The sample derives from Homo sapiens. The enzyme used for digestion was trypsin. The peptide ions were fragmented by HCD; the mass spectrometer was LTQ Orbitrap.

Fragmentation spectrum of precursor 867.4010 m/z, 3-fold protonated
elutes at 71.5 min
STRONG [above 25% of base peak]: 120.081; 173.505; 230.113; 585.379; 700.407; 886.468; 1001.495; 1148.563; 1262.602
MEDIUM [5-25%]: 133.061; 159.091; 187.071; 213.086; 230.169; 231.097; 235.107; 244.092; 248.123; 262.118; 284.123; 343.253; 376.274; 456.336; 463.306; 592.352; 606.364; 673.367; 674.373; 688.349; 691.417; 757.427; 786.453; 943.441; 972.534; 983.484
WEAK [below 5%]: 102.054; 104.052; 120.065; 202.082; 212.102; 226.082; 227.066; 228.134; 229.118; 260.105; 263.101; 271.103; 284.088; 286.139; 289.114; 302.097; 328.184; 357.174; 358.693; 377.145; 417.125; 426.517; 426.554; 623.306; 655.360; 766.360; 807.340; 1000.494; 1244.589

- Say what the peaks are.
  - y1+, 120.065
- y2+, 248.123
- b1+, 343.253
- b2+, 456.336
- b3+, 585.379
- b4+, 700.407
- b5+, 757.427
- b6+, 886.468
- b7+, 1001.495
- b8+, 1148.563
- b9+, 1262.602
- y1-H2O+, 102.054
- y2-H2O+, 230.113
- y2-NH3+, 231.097
- b7-H2O+, 983.484
- b9-H2O+, 1244.589
- int GE, 187.071
- int SN, 202.082
- int NL, 228.134
- int LD, 229.118
- int DF-CO, 235.107
- int GDA, 244.092
- int MQ, 260.105
- int FN, 262.118
- int DF, 263.101
- int SSN-H2O, 271.103
- int EDG-H2O, 284.088
- int LGD, 286.139
- int SSN, 289.114
- int EDG, 302.097
- int LGDA, 357.174
- int DFN, 377.145
- int DGED, 417.125
- imm(M), 104.052
- imm(F), 120.081
- whole tag, 230.169

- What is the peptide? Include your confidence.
  - [TMT6plex]-LLEDGEDFNLGDALDSSNSMQT | 99%

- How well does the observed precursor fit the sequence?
  The error is +0.5 ppm relative to the theoretical m/z of 867.4006.

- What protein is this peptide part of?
  Keratin, type I cytoskeletal 18 (KRT18, P05783), residues 383 to 404.